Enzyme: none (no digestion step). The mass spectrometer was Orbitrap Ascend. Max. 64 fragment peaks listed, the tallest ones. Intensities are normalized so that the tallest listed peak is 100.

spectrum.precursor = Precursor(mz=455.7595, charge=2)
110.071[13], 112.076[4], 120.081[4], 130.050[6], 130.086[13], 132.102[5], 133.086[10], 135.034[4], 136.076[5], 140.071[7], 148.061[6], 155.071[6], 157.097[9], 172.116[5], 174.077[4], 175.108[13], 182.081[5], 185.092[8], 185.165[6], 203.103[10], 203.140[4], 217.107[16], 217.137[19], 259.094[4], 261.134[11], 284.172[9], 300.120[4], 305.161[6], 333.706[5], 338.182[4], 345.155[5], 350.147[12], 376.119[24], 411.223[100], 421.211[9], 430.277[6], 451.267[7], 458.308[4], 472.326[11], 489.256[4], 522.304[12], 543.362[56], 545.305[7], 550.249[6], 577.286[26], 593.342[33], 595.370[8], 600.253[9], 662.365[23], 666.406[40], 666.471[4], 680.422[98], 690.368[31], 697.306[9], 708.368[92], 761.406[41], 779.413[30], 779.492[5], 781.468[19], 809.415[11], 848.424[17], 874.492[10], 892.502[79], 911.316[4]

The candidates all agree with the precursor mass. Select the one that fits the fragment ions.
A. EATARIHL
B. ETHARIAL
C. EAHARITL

The answer is ETHARIAL, option B.

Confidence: 99%
What each peak is:
mz,ion
110.071,imm H
132.102,y1
203.103,a2
203.140,y2
350.147,b3-H2O
472.326,y4
543.362,y5
577.286,b5-H2O
680.422,y6
690.368,b6-H2O
761.406,b7-H2O
779.413,b7
781.468,y7